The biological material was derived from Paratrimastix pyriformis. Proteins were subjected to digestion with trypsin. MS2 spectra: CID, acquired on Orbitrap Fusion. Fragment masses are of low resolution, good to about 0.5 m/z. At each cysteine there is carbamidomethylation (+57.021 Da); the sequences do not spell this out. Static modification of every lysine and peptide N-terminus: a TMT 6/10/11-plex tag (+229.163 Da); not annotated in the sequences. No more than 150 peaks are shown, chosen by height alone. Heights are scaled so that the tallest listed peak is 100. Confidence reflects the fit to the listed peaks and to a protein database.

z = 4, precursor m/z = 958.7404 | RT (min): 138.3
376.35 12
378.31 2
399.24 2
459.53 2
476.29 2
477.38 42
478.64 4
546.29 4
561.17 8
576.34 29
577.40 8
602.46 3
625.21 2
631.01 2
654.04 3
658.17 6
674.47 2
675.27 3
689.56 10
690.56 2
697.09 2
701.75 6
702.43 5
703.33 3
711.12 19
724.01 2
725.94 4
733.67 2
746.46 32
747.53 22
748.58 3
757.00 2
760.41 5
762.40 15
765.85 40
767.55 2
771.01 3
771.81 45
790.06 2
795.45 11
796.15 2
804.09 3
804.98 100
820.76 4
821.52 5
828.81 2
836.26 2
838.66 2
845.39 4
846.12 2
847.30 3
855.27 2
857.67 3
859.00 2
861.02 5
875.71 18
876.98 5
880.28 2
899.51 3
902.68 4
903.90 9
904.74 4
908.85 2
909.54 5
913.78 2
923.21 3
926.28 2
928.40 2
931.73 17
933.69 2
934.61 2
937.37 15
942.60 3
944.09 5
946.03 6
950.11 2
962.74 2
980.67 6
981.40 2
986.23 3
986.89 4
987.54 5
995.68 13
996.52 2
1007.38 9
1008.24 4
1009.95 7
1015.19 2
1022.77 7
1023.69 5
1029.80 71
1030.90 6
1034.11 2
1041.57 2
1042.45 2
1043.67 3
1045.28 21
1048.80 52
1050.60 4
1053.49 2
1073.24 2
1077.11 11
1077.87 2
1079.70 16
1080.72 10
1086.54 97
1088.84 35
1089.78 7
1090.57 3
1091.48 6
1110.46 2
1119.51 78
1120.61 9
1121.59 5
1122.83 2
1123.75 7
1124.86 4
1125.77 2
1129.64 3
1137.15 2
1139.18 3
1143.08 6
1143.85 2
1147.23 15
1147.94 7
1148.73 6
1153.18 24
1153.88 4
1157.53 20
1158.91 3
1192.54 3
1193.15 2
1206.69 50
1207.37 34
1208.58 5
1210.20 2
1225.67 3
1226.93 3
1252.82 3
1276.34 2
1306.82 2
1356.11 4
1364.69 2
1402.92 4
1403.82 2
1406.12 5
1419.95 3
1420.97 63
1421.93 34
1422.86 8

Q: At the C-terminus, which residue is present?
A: Lysine, written K.

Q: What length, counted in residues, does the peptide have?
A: It contains 28 residues.

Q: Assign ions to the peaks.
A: 376.35: y1 +K, 477.38: y2 +T, 576.34: y3 +V, 689.56: y4 +L, 746.46: y5 +G, 875.71: y6 +E, 1123.75: y8 +TF, 1252.82: y9 +E, 1420.97: y11 +PA, 711.12: y11^2, 1007.38: b7, 995.68: b13^2, 1045.28: b14^2 +V, 1088.84: b15^2 +S, 1157.53: b16^2 +H, 771.81: b16^3, 1206.69: b17^2 +V, 804.98: b17^3, 903.90: b20^3 +PAE, 1029.80: b23^3 +TFE, 1048.80: b24^3 +G, 1086.54: b25^3 +L, 1119.51: b26^3 +V, 1153.18: b27^3 +T, 1079.70: b15-18^2, 577.40: y3 M+1, 690.56: y4 M+1, 1008.24: b7 M+1, 1124.86: y8 M+1, 1421.93: y11 M+1

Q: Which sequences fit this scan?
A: {"SEDEDSDEKFYSVVSHVPAETFEGLVTK": "99%"}

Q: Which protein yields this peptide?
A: DNA repair protein RAD50 (PAPYR_561, A0ABQ8UTX3), residues 127 to 154.

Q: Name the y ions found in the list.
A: y1, y2, y3, y4, y5, y6, y8, y9 and y11.

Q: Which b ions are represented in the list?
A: b7, b13, b14, b15, b16, b17, b20, b23, b24, b25, b26 and b27.